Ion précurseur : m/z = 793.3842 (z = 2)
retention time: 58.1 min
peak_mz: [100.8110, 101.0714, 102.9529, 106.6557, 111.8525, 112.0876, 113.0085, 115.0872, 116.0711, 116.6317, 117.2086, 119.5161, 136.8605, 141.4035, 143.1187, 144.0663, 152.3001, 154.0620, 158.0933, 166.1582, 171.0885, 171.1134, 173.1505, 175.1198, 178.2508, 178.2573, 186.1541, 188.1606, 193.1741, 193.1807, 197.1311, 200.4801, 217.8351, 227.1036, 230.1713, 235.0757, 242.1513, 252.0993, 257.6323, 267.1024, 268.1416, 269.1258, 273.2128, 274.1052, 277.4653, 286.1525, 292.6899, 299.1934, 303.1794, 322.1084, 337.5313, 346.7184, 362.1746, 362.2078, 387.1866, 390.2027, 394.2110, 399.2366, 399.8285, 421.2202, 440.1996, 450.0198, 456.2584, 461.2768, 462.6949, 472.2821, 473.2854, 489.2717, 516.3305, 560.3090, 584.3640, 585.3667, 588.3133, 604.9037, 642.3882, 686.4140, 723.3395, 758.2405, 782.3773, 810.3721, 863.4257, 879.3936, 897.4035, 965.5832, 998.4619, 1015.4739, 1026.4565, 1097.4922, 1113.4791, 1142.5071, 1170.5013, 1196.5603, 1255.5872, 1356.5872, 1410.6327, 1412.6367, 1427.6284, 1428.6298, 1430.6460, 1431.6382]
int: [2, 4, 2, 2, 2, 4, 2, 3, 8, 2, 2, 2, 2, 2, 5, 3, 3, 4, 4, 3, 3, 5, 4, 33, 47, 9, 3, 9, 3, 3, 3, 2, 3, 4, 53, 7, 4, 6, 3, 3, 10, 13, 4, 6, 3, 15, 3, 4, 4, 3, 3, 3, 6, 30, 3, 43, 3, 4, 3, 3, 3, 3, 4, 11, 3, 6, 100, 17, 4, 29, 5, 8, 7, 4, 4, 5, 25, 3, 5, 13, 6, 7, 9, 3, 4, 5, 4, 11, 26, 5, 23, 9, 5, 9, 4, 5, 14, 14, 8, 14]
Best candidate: (tmt)-C(cam)VAM(diox)SSTDGLQR
Match probability: 0.90
Modifications: a TMT 6/10/11-plex tag on the N-terminus, carbamidomethylation on C1 and dioxidation on M4
Formula: C59[13C]4H109N18[15N]O24S2
Share of listed intensity explained: 62%
Cleavages seen: 11 of 11
Organism: Desulfitobacterium hafniense
Neutral mass: 1584.754 Da
Matched peaks:
101.0714	Imm-Q
112.0876	Imm-R-NH3
143.1187	internal VA-CO
158.0933	y1-NH3
171.1134	internal VA
175.1198	y1
230.1713	whole tag
235.0757	internal AM(diox)
242.1513	internal LQ
274.1052	internal TDG
286.1525	y2-NH3
303.1794	y2
322.1084	internal AM(diox)S
362.2078	a1
387.1866	internal TDGL
390.2027	b1
399.2366	y3-NH3
456.2584	y4-NH3
461.2768	a2
473.2854	y4
489.2717	b2
560.3090	b3
588.3133	y5
723.3395	b4
782.3773	a5
810.3721	b5
863.4257	y8
879.3936	b6-H2O
897.4035	b6
998.4619	b7
1026.4565	y9
1097.4922	y10
1113.4791	b8
1142.5071	a9
1170.5013	b9
1196.5603	y11

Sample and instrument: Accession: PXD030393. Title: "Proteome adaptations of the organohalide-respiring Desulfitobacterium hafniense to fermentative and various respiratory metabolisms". In terms of species, the sample is from Desulfitobacterium hafniense DCB-2. Sample conditions: strain: DCB-2; material: cells; extract: OFF-Gel peptide fraction; fraction: 07. The digesting enzyme was trypsin. The instrument was Orbitrap Fusion Lumos, and the fragmentation method was HCD.